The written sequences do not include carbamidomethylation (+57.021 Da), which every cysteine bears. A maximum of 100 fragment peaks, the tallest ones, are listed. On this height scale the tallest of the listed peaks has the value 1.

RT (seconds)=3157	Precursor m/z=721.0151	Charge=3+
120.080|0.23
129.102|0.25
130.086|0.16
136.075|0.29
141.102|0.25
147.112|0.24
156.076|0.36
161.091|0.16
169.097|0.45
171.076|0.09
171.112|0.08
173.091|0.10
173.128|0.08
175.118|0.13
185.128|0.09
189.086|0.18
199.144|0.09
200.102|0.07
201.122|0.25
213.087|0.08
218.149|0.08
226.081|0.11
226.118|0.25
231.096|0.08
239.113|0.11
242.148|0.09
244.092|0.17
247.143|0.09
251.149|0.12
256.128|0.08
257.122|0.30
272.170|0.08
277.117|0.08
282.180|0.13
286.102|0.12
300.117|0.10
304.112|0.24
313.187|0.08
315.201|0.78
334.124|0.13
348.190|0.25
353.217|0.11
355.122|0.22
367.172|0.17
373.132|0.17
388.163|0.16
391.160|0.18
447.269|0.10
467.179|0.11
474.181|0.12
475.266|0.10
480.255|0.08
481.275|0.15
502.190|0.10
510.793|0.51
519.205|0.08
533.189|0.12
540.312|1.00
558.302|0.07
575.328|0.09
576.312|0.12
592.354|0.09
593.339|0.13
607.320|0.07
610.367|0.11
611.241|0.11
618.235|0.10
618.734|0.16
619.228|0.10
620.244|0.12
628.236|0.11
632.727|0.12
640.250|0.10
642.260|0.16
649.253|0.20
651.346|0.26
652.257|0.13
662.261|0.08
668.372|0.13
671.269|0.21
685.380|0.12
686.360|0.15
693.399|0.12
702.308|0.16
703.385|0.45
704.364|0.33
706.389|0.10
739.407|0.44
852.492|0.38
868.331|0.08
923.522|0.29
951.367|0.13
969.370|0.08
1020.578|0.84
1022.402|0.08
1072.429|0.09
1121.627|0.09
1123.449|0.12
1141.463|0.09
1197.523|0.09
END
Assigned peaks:
- y1 +K, 147.112
- y2 +A, 218.149
- y3 +P, 315.201
- y5 +PQ, 540.312
- y6 +Q, 668.372
- y7 +A, 739.407
- y8 +L, 852.492
- y9 +A, 923.522
- y10 +P, 1020.578
- y10++, 510.793
- y11 +T, 1121.627
- b2 +TS, 189.086
- b3 +D, 304.112
- b4 +Y, 467.179
- b6 +GQ, 652.257
- b8 +SE, 868.331
- b9 +T, 969.370
- b11 +AT, 1141.463
- y1-H2O, 129.102
- y1-NH3, 130.086
- y2-NH3, 201.122
- y6-NH3, 651.346
- b2-H2O, 171.076
- b3-H2O, 286.102
- b9-H2O, 951.367
- b10-H2O, 1022.402
- b11-H2O, 1123.449
- a2, 161.091
- int PA-CO, 141.102
- int PA, 169.097
- int TA, 173.091
- int AL, 185.128
- int AQ, 200.102
- int ET-H2O, 213.087
- int QP, 226.118
- int ET, 231.096
- int PAL, 282.180
- int LAQ, 313.187
- int PALA, 353.217
- int PALAQ, 481.275
- imm Y, 136.075
Peptide matches:
- TSDYGQSETATPALAQPQPAK: very high
Elemental formula: C92H145N25O35
Theoretical neutral mass: 2160.0335 Da
Precursor mass error: -4.6 ppm
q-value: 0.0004
Observed mass: 2160.023 Da

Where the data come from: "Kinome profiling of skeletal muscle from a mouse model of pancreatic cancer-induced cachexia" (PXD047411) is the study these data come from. Species sampled: Mus musculus. The study examines how pancreatic cancer-induced cachexia changes the active kinome of skeletal muscle. Mice received orthotopic pancreatic cancer cells or a sham surgery. Quadriceps muscle was collected when tumour-bearing mice showed cachexia and was profiled by kinase inhibitor bead enrichment and LC-MS/MS. Sample details: strain: C57BL/6J; material: quadriceps muscle; extract: multiplexed kinase inhibitor bead enrichment. Proteolytic enzyme: trypsin. The instrument was Q Exactive HF, and the fragmentation method was HCD.